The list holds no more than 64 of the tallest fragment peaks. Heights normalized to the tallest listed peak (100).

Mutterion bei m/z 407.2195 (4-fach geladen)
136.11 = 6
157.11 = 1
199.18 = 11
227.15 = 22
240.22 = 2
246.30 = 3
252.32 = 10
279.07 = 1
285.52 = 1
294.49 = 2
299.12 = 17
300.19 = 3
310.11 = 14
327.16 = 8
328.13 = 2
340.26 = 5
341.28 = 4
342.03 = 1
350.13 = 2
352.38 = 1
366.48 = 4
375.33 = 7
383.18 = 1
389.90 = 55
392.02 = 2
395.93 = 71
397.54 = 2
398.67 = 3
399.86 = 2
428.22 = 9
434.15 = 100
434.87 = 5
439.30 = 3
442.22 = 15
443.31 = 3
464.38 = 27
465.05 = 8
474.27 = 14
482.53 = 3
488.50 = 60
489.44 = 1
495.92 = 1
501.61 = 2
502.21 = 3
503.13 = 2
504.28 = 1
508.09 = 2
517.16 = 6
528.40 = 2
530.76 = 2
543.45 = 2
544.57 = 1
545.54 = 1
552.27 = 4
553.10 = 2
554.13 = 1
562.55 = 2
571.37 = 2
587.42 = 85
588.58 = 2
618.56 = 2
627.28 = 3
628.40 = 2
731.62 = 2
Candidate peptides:
1) YYDEKPVIDSLKR: very strong, 99%
PTMs: none
Theoretical neutral mass: 1624.8461 Da
Explained intensity: 59%
Cleavages seen: 9 of 12
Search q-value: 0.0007
Measured neutral mass: 1624.849 Da
Labelled peaks: 252.32: y4^2+, 299.12: a2, 327.16: b2, 366.48: y6^2+, 389.90: b6-18^2+ or y10-18^3+, 395.93: y10^3+, 398.67: b6^2+, 434.15: y11^3+, 442.22: b3, 443.31: b3 M+1, 464.38: y8^2+, 488.50: y12^3+, 528.40: y9^2+, 562.55: b9^2+, 571.37: b4, 618.56: y5

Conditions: Species listed for the study: Bathymodiolus thermophilus and Bathymodiolus azoricus. Experimental condition: material: gill tissue. Cleavage enzyme: trypsin. Fragment masses are of low resolution, good to about 0.5 m/z.